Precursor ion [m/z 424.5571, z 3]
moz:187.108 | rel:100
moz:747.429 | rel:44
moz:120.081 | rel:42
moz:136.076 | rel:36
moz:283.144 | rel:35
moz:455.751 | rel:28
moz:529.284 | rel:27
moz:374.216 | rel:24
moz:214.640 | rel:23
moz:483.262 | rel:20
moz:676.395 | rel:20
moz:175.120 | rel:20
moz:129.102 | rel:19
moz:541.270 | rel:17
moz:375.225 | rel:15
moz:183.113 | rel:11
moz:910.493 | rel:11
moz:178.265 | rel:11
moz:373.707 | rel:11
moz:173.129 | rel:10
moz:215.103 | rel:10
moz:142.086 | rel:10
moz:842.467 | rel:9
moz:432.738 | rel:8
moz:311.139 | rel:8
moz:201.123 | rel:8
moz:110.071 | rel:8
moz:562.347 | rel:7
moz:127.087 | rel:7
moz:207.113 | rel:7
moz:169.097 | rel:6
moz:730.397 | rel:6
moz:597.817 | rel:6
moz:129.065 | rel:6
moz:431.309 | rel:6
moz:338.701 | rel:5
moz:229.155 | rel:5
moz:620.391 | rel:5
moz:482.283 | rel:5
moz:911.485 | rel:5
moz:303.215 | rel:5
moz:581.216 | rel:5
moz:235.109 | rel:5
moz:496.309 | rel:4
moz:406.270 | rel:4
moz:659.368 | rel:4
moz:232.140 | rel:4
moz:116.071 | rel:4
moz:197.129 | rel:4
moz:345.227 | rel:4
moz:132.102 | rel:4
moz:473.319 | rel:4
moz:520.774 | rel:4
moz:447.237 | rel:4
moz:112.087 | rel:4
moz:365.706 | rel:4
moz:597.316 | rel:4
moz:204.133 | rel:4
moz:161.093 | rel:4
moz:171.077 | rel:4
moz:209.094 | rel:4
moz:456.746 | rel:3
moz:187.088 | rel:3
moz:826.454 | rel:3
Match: DVFYANMKKR (near certain)
Mods: none
Elemental formula: C57H90N16O15S
Monoisotopic mass: 1270.6492 Da
Explained intensity: 61%
Bond coverage: 8 of 9
Source protein: Protein mono-ADP-ribosyltransferase PARP14 (PARP14, Q460N5)
Location: 1377-1386
Order taken from the database: D1-V2
What each peak is:
112.087,imm R-17
120.081,imm F
136.076,imm Y
175.120,y1
187.108,a2
207.113,int YA-28
215.103,b2
235.109,int YA
283.144,int FY-28
303.215,y2
311.139,int FY
338.701,y5^2+
365.706,y6-17^2+
374.216,y6^2+
431.309,y3
447.237,y7-17^2+
455.751,y7^2+
520.774,y8-17^2+
529.284,y8^2+
562.347,y4
659.368,y5-17
676.395,y5
730.397,y6-17
747.429,y6
910.493,y7

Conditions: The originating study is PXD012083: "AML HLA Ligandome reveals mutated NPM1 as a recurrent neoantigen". The origin of the sample is Homo sapiens. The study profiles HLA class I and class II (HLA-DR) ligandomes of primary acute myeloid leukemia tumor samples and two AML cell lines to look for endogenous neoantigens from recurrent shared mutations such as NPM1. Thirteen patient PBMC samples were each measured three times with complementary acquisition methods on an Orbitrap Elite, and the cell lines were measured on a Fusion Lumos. Recorded for this sample: clinical group: acute myeloid leukemia; extract: HLA-bound peptides (immunoprecipitation). Digestion: none; peptides measured without protease treatment. Precursor fragmentation: HCD.